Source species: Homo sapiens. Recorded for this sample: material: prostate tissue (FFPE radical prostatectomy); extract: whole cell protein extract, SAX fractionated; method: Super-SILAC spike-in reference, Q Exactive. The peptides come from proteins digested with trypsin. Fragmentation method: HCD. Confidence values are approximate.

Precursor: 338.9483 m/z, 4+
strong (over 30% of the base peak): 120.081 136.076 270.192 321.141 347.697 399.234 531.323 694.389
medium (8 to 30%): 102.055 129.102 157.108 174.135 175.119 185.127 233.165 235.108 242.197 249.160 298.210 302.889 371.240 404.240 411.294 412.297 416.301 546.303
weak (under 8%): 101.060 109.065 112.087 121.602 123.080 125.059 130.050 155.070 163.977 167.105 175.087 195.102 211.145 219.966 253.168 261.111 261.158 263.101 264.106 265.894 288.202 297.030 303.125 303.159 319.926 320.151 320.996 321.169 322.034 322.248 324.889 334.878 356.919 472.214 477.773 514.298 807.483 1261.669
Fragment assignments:
- 175.119: y1 +R
- 288.202: y2 +L
- 416.301: y3 +K
- 531.323: y4 +D
- 694.389: y5 +Y
- 347.697: y5++
- 404.240: y6++ +L
- 477.773: y7++ +F
- 270.192: b2 +RL
- 399.234: b3 +E
- 546.303: b4 +F
- 157.108: y1-H2O
- 514.298: y4-NH3
- 253.168: b2-NH3
- 242.197: a2
- 371.240: a3
- 233.165: internal FL-CO
- 261.158: internal FL
- 102.055: imm E
- 112.087: imm R-NH3
- 120.081: imm F
- 136.076: imm Y
Peptide: RLEFLYDKLR
Assignment confidence: 0.99
Modified residues: none
Elemental formula: C63H101N17O16
Calculated monoisotopic mass: 1351.7612 Da
Precursor mass error: +2.1 ppm
Matched intensity: 65%
Cleavages seen: 8 of 9
Observed mass: 1351.764 Da
Stretches of unproven order: R1-L2